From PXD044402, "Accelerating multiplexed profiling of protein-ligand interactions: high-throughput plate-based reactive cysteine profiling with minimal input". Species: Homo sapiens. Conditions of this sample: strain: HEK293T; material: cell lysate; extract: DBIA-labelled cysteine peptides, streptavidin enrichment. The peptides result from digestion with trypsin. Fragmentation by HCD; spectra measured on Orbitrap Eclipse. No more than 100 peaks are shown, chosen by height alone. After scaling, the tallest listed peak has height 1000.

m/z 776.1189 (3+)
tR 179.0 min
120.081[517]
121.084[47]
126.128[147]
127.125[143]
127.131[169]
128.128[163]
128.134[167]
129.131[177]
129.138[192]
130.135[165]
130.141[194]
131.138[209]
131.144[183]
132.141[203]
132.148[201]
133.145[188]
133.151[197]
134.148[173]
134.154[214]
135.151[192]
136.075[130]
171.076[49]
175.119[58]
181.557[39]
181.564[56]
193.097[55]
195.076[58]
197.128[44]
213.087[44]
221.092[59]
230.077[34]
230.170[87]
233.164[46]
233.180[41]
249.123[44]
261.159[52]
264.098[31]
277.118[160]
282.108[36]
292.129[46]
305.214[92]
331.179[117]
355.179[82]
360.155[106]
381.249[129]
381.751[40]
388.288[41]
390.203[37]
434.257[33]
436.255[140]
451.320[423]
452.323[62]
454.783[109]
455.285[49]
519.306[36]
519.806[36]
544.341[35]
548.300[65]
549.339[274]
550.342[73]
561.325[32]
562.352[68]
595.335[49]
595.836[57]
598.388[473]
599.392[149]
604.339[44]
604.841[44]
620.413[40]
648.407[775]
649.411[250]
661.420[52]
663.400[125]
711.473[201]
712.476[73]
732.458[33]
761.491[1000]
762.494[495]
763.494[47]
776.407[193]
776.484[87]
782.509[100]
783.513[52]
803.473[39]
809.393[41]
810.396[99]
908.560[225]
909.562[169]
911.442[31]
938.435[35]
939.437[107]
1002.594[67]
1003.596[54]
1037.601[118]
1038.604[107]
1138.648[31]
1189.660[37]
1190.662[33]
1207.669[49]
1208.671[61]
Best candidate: [+304.2071]-MLVLFETSVGYAIFK[+304.2071] - confident, 99%
Calculated monoisotopic mass: 2325.3304 Da
Mass error: +1.9 ppm
Intensity explained: 79%
Cleavages seen: 12 of 14
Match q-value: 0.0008
From protein: Nucleolar protein 58 (NOP58, Q9Y2X3)
Organism: Homo sapiens
Order taken from the database: S8-V9, G10-Y11
Fragment assignments:
| m/z | ion |
|---|---|
| 451.320 | y1 |
| 598.388 | y2 |
| 711.473 | y3 |
| 782.509 | y4 |
| 1002.594 | y6 |
| 436.255 | b1 |
| 549.339 | b2 |
| 648.407 | b3 |
| 761.491 | b4 |
| 908.560 | b5 |
| 1037.601 | b6 |
| 1138.648 | b7 |
| 1207.669 | b8-H2O |
| 620.413 | a3 |
| 193.097 | internal-GY-CO |
| 221.092 | internal-GY |
| 233.164 | internal-LF-CO |
| 249.123 | internal-FE-CO |
| 261.159 | internal-LF |
| 277.118 | internal-FE |
| 292.129 | internal-GYA |
| 390.203 | internal-LFE |
| 120.081 | imm(F) |
| 136.075 | imm(Y) |
| 305.214 | tag ion |
| 126.128 | reporter |
| 127.125 | reporter |
| 127.131 | reporter |
| 128.128 | reporter |
| 128.134 | reporter |
| 129.131 | reporter |
| 129.138 | reporter |
| 130.135 | reporter |
| 130.141 | reporter |
| 131.138 | reporter |
| 131.144 | reporter |
| 132.141 | reporter |
| 132.148 | reporter |
| 133.145 | reporter |
| 133.151 | reporter |
| 134.148 | reporter |
| 134.154 | reporter |
| 135.151 | reporter |
| 121.084 | imm(F) M+1 |
| 452.323 | y1 M+1 |
| 550.342 | b2 M+1 |
| 599.392 | y2 M+1 |
| 649.411 | b3 M+1 |
| 712.476 | y3 M+1 |
| 762.494 | b4 M+1 |
| 763.494 | b4 M+2 |
| 783.513 | y4 M+1 |
| 909.562 | b5 M+1 |
| 1003.596 | y6 M+1 |
| 1038.604 | b6 M+1 |
| 1208.671 | b8-H2O M+1 |